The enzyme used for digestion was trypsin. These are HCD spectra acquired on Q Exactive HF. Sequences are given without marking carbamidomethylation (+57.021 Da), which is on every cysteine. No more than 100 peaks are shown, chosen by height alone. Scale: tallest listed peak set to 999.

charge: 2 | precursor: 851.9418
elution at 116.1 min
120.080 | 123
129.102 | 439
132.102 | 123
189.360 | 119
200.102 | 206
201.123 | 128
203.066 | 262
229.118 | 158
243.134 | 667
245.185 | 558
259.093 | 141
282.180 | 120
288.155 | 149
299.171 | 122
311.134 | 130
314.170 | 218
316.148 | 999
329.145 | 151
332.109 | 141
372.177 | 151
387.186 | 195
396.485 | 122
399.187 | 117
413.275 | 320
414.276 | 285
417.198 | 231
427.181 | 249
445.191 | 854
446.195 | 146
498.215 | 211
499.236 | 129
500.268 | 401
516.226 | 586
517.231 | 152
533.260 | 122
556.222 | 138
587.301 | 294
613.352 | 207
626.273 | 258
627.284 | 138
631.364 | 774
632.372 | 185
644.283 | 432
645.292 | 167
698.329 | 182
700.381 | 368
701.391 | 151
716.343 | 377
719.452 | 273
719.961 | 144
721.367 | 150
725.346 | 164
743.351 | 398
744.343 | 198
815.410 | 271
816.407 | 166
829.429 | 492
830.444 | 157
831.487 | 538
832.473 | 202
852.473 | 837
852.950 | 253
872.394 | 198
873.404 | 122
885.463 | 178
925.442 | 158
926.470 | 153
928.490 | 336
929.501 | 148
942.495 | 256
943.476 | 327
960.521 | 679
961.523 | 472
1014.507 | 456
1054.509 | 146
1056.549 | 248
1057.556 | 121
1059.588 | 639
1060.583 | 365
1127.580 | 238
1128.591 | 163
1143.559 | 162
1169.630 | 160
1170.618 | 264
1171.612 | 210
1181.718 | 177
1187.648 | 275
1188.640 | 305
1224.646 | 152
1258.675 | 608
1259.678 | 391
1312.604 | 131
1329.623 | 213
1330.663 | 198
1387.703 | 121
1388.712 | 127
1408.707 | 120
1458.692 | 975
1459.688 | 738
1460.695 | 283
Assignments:
| m/z | ion |
|---|---|
| 132.102 | y1 +L |
| 245.185 | y2 +L |
| 631.364 | y5 +KEE |
| 831.487 | y7 +SL |
| 960.521 | y8 +E |
| 1059.588 | y9 +V |
| 1187.648 | y10 +Q |
| 1258.675 | y11 +A |
| 203.066 | b2 +SD |
| 316.148 | b3 +L |
| 445.191 | b4 +E |
| 516.226 | b5 +A |
| 644.283 | b6 +Q |
| 743.351 | b7 +V |
| 872.394 | b8 +E |
| 1458.692 | b13 |
| 613.352 | y5-H2O |
| 1169.630 | y10-H2O |
| 1170.618 | y10-NH3 |
| 427.181 | b4-H2O |
| 498.215 | b5-H2O |
| 626.273 | b6-H2O |
| 725.346 | b7-H2O |
| 1054.509 | b10-H2O |
| 1312.604 | b12-NH3 |
| 288.155 | a3 |
| 417.198 | a4 |
| 200.102 | internal AQ |
| 201.123 | internal SL |
| 229.118 | internal DL |
| 243.134 | internal LE |
| 259.093 | internal EE |
| 299.171 | internal AQV |
| 311.134 | internal EAQ-H2O |
| 314.170 | internal LEA |
| 329.145 | internal EAQ |
| 372.177 | internal EEL |
| 387.186 | internal KEE |
| 500.268 | internal LKEE |
| 446.195 | b4 iso1 |
| 517.231 | b5 iso1 |
| 632.372 | y5 iso1 |
| 645.292 | b6 iso1 |
| 873.404 | b8 iso1 |
| 961.523 | y8 iso1 |
| 1060.583 | y9 iso1 |
| 1171.612 | y10-NH3 iso1 |
| 1259.678 | y11 iso1 |
| 1459.688 | b13 iso1 |
| 1460.695 | b13 iso2 |
Top hit: SDLEAQVESLKEELL (prob. 0.50); else SDLEAQVESLKEELI (prob. 0.50)
Observed mass: 1701.869 Da